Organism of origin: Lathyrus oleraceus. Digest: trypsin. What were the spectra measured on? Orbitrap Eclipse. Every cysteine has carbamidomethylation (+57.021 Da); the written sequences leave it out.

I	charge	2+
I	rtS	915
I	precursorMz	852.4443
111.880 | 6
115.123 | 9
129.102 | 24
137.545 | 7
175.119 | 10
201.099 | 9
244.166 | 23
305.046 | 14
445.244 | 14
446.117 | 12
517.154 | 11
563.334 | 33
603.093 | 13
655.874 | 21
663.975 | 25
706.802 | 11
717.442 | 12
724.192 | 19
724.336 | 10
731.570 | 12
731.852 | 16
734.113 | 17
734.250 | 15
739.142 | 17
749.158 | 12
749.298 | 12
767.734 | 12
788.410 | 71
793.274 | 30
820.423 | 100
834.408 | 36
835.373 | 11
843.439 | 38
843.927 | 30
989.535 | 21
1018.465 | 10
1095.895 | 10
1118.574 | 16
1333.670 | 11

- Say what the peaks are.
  [(244.166, "y2"), (445.244, "y4"), (989.535, "y9"), (1118.574, "y10"), (1333.670, "y12"), (731.852, "y13++"), (788.410, "y14++"), (129.102, "y1-H2O"), (843.439, "precursor-H2O++"), (843.927, "precursor-NH3++")]

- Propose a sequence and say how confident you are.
  KLESQETSKLDNSPK, 99%